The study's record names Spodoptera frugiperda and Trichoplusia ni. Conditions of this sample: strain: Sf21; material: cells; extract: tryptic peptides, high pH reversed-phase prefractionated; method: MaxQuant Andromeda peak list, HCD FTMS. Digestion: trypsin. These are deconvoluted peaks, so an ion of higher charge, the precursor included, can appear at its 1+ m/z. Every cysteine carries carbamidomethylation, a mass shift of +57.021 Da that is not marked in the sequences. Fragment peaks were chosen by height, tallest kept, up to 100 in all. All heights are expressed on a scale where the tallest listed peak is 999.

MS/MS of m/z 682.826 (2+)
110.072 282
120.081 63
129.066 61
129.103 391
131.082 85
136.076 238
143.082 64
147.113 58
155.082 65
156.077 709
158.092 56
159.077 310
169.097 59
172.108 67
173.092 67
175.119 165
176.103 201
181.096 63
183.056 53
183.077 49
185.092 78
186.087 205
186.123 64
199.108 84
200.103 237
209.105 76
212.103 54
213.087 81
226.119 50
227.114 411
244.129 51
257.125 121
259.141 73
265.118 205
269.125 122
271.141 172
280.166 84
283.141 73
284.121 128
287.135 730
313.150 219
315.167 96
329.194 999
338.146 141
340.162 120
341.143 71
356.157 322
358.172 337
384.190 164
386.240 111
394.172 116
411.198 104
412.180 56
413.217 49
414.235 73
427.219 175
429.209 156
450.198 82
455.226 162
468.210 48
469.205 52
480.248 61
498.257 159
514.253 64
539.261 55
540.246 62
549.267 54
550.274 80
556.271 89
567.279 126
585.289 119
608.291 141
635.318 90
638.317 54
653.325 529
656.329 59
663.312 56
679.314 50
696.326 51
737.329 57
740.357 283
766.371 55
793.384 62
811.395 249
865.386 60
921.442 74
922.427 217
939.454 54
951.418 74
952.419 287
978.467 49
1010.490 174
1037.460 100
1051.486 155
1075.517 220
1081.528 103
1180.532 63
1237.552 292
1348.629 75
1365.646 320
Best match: KGEVSQEYN(+0.98)GPR
Match probability: 70%
Alternatives: something else (30%)
Fragment annotation: 136.076 Y immonium | 158.092 y1-NH3 | 169.097 b2-NH3 | 175.119 y1 | 186.123 b2 | 315.167 b3 | 329.194 y3 | 386.240 a4 | 414.235 b4 | 740.357 b7-H2O | 951.418 y8